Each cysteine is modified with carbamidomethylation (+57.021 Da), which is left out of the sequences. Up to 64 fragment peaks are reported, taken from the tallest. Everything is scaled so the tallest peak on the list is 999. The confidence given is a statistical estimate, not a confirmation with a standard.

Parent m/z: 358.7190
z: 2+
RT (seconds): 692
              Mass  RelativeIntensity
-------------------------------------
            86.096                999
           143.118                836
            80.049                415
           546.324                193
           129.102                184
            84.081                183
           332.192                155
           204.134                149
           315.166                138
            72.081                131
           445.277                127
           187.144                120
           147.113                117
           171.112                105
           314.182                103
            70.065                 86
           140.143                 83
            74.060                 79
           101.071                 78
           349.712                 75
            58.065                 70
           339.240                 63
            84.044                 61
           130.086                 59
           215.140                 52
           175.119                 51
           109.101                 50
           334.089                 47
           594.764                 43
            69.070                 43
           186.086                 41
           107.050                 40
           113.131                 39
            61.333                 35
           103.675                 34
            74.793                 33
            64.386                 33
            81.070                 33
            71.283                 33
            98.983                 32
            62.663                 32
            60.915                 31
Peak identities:
74.06: immonium T
84.04: immonium Q-NH3
84.08: immonium K-NH3
86.10: immonium L/I
101.07: immonium Q
129.10: y1-H2O
130.09: y1-NH3
143.12: a2
147.11: y1
171.11: b2
186.09: internal QG
187.14: internal LT-CO
204.13: y2
215.14: internal LT
314.18: y3-H2O
315.17: y3-NH3
332.19: y3
349.71: prec-H2O++
445.28: y4
546.32: y5
Leading candidate: GLTIQGK (98%)
Molecular formula: C31H57N9O10; Intensity explained: 73%; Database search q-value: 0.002; Observed mass: 715.423 Da; Stretches of unproven order: G1-L2

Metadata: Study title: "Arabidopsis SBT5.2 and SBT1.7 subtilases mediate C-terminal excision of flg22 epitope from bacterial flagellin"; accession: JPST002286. Experimental condition: organism: Arabidopsis thaliana; strain: Columbia; material: native 2D gel piece of submerged culture medium; genotype: wild type; medium: B5 liquid medium with 1% sucrose; extract: in-gel Lys-C/trypsin digest. The proteins were cleaved with trypsin. MS/MS on Q Exactive, fragmentation by HCD.